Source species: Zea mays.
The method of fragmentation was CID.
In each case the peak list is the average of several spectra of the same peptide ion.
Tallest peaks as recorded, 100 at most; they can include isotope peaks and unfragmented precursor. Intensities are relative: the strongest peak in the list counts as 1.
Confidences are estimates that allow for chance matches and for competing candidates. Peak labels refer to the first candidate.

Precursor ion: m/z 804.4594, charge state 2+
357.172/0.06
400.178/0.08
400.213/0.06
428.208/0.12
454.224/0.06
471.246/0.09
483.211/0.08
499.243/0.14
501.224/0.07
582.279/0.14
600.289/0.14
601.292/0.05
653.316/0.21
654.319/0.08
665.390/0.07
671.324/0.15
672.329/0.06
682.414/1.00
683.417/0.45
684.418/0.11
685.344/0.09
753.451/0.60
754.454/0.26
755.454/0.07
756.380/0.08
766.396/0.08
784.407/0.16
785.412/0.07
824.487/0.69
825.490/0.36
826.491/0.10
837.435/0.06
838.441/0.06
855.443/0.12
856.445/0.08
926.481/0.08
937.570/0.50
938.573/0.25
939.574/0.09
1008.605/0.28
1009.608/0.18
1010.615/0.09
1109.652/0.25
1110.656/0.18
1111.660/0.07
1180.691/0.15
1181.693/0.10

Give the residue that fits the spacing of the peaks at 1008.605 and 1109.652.
Here the gap is 101.047, a match for threonine (T) with its residue mass of 101.048.

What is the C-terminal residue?
That is arginine (R).

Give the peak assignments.
y6	682.414
y7	753.451
y8	824.487
y9	937.570
y10	1008.605
y11	1109.652
y12	1180.691
b4	357.172
b5	428.208
b6	499.243
b7	600.289
b8	671.324
b9	784.407
b10	855.443
b11	926.481
y6-NH3	665.390
b7-H2O	582.279
b8-H2O	653.316
b9-H2O	766.396
b10-H2O	837.435
a5	400.213
a6	471.246
b7 13C	601.292
b8-H2O 13C	654.319
b8 13C	672.329
y6 13C	683.417
y6 13C2	684.418
y7 13C	754.454
y7 13C2	755.454
b9 13C	785.412
y8 13C	825.490
y8 13C2	826.491
b10 13C	856.445
y9 13C	938.573
y9 13C2	939.574
y10 13C	1009.608
y10 13C2	1010.615
y11 13C	1110.656
y11 13C2	1111.660
y12 13C	1181.693

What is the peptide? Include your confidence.
  AVEGAATALAAPPLSLR - 99%

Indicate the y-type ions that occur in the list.
y6, y7, y8, y9, y10, y11 and y12.